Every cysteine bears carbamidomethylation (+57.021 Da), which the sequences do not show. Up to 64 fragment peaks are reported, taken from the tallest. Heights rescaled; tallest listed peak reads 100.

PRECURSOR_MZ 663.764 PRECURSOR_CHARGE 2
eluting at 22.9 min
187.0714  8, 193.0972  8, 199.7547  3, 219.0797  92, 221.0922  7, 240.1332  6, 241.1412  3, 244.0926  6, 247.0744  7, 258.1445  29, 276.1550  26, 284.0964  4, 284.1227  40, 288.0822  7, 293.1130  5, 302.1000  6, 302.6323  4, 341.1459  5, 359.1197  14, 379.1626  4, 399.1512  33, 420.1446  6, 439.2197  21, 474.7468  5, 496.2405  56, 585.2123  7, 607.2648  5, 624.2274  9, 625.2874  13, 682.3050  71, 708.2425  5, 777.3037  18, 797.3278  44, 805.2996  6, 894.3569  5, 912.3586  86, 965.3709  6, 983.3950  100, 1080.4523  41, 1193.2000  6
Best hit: DMPADDGEGYEK
ID confidence: 99%
PTMs: none | Theoretical neutral mass: 1325.5082 Da | Explained intensity: 89% | Source protein: Microtubule-associated protein (LMXM_05_0380, E9AKE4) | Residues the ladder does not order: D1-M2, E11-K12
Ions assigned: 983.3950 (y9), 219.0797 (a2), 912.3586 (y8), 682.3050 (y6), 496.2405 (y4), 797.3278 (y7), 1080.4523 (y10), 284.1227 (int. PAD), 399.1512 (int. PADD), 258.1445 (y2-H2O), 276.1550 (y2), 439.2197 (y3), 359.1197 (int. ADDG), 625.2874 (y5), 193.0972 (int. GY-CO), 187.0714 (int. AD), 221.0922 (int. GY), 585.2123 (int. PADDGE), 247.0744 (b2), 288.0822 (int. DDG), 244.0926 (int. GEG), 302.1000 (int. ADD), 293.1130 (int. YE), 894.3569 (y8-H2O), 607.2648 (y5-H2O)

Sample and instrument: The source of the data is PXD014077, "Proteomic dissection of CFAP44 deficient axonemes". Derived from Leishmania mexicana MHOM/GT/2001/U1103. The digest was prepared with trypsin. Peptides were fragmented with HCD and the spectra were recorded on Q Exactive.